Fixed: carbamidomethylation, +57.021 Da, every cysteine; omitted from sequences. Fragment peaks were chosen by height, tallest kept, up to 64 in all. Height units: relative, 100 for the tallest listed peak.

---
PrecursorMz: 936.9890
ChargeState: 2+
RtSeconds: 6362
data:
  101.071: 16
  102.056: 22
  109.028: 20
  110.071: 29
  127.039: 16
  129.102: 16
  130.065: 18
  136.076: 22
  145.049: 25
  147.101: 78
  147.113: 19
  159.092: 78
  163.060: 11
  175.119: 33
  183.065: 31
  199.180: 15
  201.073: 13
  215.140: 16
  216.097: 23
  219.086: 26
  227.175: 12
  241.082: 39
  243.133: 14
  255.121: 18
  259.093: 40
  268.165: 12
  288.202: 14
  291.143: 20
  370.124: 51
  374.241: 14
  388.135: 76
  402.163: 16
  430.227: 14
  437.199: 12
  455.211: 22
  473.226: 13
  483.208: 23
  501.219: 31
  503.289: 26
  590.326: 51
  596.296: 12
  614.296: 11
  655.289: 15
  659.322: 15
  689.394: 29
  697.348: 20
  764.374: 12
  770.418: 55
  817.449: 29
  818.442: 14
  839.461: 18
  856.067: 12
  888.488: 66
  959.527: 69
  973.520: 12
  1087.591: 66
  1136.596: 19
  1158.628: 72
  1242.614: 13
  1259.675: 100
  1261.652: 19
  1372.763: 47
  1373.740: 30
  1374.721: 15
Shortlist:
1) EEEILTAQAAQVSSQIR, probability 99%
Chemical formula: C78H133N23O30; Matched intensity: 57%; Bond coverage: 14 of 16; Species: Chlamydomonas reinhardtii; Order taken from the database: S14-Q15
Peak assignments: {"y12": 1259.675, "b3": 388.135, "y11": 1158.628, "y9": 959.527, "y10": 1087.591, "y8": 888.488, "b3-H2O": 370.124, "y5": 590.326, "y13": 1372.763, "b2": 259.093, "b2-H2O": 241.082, "y1": 175.119, "b4": 501.219, "y6": 689.394, "y7": 817.449, "y4": 503.289, "b4-H2O": 483.208, "int. SQ": 216.097, "a1": 102.056, "b6-H2O": 697.348, "int. LT": 215.140, "imm. Q": 101.071, "int. IL-CO": 199.180, "int. EI": 243.133, "y2": 288.202, "a4": 473.226, "b5-H2O": 596.296, "int. IL": 227.175, "b5": 614.296}

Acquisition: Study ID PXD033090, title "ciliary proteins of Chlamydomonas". The sample derives from Chlamydomonas reinhardtii. The sample: strain: 21gr (CC-1690, mt+); genotype: wild type; material: cilia. Digested with trypsin. Instrument used: Q Exactive HF. Fragmentation used: HCD.